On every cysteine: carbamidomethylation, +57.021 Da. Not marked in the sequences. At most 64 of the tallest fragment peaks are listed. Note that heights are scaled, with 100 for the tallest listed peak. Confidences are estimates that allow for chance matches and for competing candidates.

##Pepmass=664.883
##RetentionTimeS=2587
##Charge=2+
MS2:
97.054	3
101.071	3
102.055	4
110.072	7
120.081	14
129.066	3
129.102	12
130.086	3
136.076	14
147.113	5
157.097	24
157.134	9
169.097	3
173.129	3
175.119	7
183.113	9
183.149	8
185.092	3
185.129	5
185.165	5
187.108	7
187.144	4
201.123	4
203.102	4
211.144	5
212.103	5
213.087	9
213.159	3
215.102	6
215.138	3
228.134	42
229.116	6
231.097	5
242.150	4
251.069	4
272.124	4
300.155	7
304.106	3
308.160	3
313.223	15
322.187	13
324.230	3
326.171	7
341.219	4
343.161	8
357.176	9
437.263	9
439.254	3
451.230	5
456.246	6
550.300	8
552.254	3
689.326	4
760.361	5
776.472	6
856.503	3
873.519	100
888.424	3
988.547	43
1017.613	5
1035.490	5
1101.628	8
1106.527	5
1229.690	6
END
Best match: VGAIDPILVEFR (prob. 0.99)
Chemical formula: C62H101N15O17
Calculated mass: 1327.7500 Da
Bonds covered: 10 of 11
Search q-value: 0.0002
Source protein: Uncharacterized protein (PMEA_00018362, A0AAU9X6Q8)
Position in protein: 568-579
Neutral mass: 1327.751 Da
Order not shown by the fragments: none
Fragment assignments: {"873.519": "y7", "988.547": "y8", "228.134": "b3", "157.097": "b2", "313.223": "a4", "120.081": "immonium F", "322.187": "y2", "129.102": "a2", "157.134": "int AI-CO", "437.263": "y7(2+)", "357.176": "int GAID", "213.087": "int DP", "550.300": "y4", "1101.628": "y9", "183.149": "int PI-CO", "326.171": "int IDP", "175.119": "y1", "300.155": "int AID", "1229.690": "y11", "776.472": "y6", "456.246": "b5", "229.116": "int ID", "185.165": "int LV-CO", "451.230": "y3", "185.129": "int AI", "211.144": "int PI", "201.123": "int ID-CO", "242.150": "int GAI", "102.055": "immonium E", "341.219": "b4", "213.159": "int LV", "324.230": "int PIL", "185.092": "int DP-CO", "101.071": "int GA-CO", "129.066": "int GA", "439.254": "int IDPI"}

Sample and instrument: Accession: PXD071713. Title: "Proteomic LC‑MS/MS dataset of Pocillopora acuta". The specimen is from Pocillopora acuta. Cleaved with trypsin. Instrument and fragmentation method: Q Exactive HF, HCD.